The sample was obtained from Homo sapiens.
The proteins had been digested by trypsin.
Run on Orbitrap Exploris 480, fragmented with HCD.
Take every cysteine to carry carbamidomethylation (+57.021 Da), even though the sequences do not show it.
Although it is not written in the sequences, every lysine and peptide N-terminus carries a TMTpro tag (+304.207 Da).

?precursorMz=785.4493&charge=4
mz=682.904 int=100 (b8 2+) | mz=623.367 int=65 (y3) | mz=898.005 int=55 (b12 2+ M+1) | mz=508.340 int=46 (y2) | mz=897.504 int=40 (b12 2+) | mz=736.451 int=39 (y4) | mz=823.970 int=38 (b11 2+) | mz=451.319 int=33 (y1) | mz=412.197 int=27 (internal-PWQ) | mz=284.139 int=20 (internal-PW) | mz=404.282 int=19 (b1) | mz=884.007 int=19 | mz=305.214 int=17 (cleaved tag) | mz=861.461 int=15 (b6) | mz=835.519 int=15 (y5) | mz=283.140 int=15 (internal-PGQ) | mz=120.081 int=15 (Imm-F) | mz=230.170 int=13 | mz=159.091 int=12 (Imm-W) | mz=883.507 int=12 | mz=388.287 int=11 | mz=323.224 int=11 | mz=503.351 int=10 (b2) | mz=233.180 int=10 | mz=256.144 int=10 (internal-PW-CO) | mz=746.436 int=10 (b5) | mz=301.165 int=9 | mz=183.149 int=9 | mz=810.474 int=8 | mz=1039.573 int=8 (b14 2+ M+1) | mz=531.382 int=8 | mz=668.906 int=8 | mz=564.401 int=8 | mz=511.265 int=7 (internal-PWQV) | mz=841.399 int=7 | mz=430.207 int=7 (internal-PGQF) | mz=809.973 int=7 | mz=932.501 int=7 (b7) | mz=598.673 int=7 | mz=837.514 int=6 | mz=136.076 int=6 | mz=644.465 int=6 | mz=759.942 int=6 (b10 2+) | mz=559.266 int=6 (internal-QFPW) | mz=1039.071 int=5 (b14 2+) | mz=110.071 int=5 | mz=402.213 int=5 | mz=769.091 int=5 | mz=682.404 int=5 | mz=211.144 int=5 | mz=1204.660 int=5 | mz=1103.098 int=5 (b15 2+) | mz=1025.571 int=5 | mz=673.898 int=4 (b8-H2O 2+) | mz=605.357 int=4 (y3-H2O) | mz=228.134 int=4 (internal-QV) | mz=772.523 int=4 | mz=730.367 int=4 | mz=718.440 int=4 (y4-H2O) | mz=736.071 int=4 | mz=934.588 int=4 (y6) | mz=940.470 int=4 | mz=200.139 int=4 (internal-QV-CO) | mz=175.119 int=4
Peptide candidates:
1) VVGGEDAKPGQFPWQVVLN[Deamidated]GK (confidence 0.99)
Modifications: deamidation on N19 | Precursor mass error: -0.4 ppm | Share of listed intensity explained: 76% | Protein's organism: Homo sapiens